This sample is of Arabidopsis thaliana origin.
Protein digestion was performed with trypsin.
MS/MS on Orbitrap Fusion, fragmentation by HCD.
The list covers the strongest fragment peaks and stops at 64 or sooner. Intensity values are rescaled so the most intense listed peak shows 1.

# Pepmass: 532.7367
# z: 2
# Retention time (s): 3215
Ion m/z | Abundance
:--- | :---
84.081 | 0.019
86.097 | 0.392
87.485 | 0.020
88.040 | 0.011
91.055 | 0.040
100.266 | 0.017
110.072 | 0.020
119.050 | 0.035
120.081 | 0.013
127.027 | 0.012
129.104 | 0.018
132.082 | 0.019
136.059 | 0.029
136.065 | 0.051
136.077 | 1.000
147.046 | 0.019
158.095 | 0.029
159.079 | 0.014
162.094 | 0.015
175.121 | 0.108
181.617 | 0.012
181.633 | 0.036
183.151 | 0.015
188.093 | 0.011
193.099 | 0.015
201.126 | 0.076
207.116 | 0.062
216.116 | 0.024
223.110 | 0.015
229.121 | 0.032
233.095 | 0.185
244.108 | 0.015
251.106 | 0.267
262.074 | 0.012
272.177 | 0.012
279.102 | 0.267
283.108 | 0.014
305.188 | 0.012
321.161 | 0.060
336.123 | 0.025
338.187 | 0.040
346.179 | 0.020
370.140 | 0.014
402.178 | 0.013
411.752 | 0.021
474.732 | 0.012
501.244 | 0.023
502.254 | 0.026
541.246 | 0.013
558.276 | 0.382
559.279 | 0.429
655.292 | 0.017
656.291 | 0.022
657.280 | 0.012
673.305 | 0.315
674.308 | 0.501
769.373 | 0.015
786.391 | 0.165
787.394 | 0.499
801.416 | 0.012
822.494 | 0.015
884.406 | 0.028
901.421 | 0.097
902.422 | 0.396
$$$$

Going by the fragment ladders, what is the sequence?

Precursor: m/z 532.7367; charge: 2+; neutral mass: 1063.459 Da.

y-ion series, C-terminus onward, starting at 19.018 (water plus a proton):
y1 175.121: +156.103 = R
y2 338.187: +163.066 = Y
y4 558.276: +220.089 = a mass that would fit G + Y
y5 673.305: +115.029 = D
y6 786.391: +113.086 = L/I
y7 901.421: +115.030 = D
Mass difference, last y ion to MH+: 163.05 = Y

Putting the steps together: YDLD[220.089 Da]YR. This is not a full sequence. I and L are not distinguished.

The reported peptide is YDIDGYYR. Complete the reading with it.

220.089 Da is GY, whose residues add up to 220.085.
Whole peptide: calculated 1063.461 Da, measured 1063.459.

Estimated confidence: 99%
Peak identities:
175.12	y1 +R
338.19	y2 +Y
558.28	y4 +GY
673.31	y5 +D
786.39	y6 +I
901.42	y7 +D
279.10	b2 +YD
158.10	y1-NH3
321.16	y2-NH3
541.25	y4-NH3
655.29	y5-H2O
251.11	a2
201.13	int DI-CO
229.12	int DI
336.12	int DGY
86.10	immonium L/I
88.04	immonium D
136.08	immonium Y